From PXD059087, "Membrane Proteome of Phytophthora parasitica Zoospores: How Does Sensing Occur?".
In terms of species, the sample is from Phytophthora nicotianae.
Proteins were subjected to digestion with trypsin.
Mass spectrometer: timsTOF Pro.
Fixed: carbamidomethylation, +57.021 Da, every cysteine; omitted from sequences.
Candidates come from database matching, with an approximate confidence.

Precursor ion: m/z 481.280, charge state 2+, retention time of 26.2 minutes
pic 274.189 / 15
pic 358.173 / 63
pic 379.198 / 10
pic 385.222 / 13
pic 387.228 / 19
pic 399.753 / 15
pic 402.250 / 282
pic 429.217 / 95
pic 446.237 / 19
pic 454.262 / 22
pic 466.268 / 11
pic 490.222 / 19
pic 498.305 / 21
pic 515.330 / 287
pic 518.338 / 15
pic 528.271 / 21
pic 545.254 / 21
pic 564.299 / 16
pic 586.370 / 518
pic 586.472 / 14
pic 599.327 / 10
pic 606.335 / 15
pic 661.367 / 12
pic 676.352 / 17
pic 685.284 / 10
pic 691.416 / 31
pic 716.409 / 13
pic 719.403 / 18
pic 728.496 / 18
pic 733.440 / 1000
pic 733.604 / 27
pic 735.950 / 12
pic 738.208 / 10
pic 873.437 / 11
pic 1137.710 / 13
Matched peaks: 274.189 = y2 | 402.250 = y4 | 515.330 = y5 | 586.370 = y6 | 733.440 = y7 | 385.222 = y4-NH3 | 498.305 = y5-NH3 | 716.409 = y7-NH3 | 429.217 = b4-H2O | 599.327 = b6-H2O
Proposed peptide: EVFAIGAVR [99%]
PTMs: none; Formula: C44H72N12O12; Explained intensity: 83%; Bonds covered: 5 of 8; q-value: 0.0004; Order not shown by the fragments: E1-V2, G6-A7, V8-R9